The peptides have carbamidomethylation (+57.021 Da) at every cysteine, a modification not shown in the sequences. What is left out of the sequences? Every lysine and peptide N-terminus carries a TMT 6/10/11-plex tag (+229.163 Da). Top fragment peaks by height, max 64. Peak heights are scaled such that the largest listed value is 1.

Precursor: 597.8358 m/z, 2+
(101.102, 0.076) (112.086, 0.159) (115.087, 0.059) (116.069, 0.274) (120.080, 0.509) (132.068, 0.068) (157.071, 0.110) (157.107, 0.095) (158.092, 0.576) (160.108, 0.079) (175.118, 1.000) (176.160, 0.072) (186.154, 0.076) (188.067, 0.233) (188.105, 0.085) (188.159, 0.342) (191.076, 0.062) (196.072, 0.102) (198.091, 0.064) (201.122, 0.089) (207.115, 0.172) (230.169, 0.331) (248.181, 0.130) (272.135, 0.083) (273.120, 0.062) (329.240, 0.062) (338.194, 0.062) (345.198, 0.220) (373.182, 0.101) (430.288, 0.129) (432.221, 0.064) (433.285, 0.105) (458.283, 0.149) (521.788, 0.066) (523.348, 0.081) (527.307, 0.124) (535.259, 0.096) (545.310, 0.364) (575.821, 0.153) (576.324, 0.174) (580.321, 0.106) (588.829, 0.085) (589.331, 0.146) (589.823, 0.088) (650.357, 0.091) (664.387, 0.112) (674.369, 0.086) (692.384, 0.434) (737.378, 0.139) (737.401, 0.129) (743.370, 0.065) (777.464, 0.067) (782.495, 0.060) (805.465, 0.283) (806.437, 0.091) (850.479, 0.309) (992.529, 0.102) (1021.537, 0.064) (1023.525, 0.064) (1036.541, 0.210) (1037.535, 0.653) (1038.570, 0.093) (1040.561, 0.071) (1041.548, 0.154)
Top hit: DISFITNR
Estimated confidence: 0.99
PTMs: only the fixed ones; Elemental formula: C50[13C]4H88N13[15N]O16; Monoisotopic mass: 1193.6607 Da; Error: -3.1 ppm; Share of listed intensity explained: 53%; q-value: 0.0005; Protein match: Heat shock STI (HaLaN_13655, A0A699ZCU8); Residues: 57-64; Measured neutral mass: 1193.657 Da
Assignments:
(101.102, 0.076)(?) (112.086, 0.159)(imm R-NH3) (115.087, 0.059)(?) (116.069, 0.274)(?) (120.080, 0.509)(imm F) (132.068, 0.068)(?) (157.071, 0.110)(?) (157.107, 0.095)(y1-H2O) (158.092, 0.576)(y1-NH3) (160.108, 0.079)(?) (175.118, 1.000)(y1) (176.160, 0.072)(?) (186.154, 0.076)(?) (188.067, 0.233)(?) (188.105, 0.085)(?) (188.159, 0.342)(?) (191.076, 0.062)(?) (196.072, 0.102)(?) (198.091, 0.064)(?) (201.122, 0.089)(int. IS) (207.115, 0.172)(?) (230.169, 0.331)(whole tag) (248.181, 0.130)(?) (272.135, 0.083)(y2-NH3) (273.120, 0.062)(?) (329.240, 0.062)(?) (338.194, 0.062)(?) (345.198, 0.220)(b1) (373.182, 0.101)(y3-NH3) (430.288, 0.129)(a2) (432.221, 0.064)(?) (433.285, 0.105)(?) (458.283, 0.149)(b2) (521.788, 0.066)(?) (523.348, 0.081)(?) (527.307, 0.124)(b3-H2O) (535.259, 0.096)(?) (545.310, 0.364)(b3) (575.821, 0.153)(?) (576.324, 0.174)(?) (580.321, 0.106)(?) (588.829, 0.085)(prec-H2O²⁺) (589.331, 0.146)(prec-NH3²⁺) (589.823, 0.088)(?) (650.357, 0.091)(y5) (664.387, 0.112)(a4) (674.369, 0.086)(b4-H2O) (692.384, 0.434)(b4) (737.378, 0.139)(?) (737.401, 0.129)(y6) (743.370, 0.065)(?) (777.464, 0.067)(?) (782.495, 0.060)(?) (805.465, 0.283)(b5) (806.437, 0.091)(?) (850.479, 0.309)(y7) (992.529, 0.102)(?) (1021.537, 0.064)(?) (1023.525, 0.064)(?) (1036.541, 0.210)(?) (1037.535, 0.653)(?) (1038.570, 0.093)(?) (1040.561, 0.071)(?) (1041.548, 0.154)(?)

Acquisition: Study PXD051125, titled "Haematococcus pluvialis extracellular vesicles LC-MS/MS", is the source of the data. Conditions of this sample: organism: Haematococcus pluvialis; material: extracellular vesicles from culture medium; treatment: high light (350 µmol/m2/s) and sodium acetate (45 mM) stress; extract: exosome protein extraction kit, tryptic peptides; method: TMT labelling, HPLC fractionation, LC-MS/MS. The proteins underwent trypsin digestion.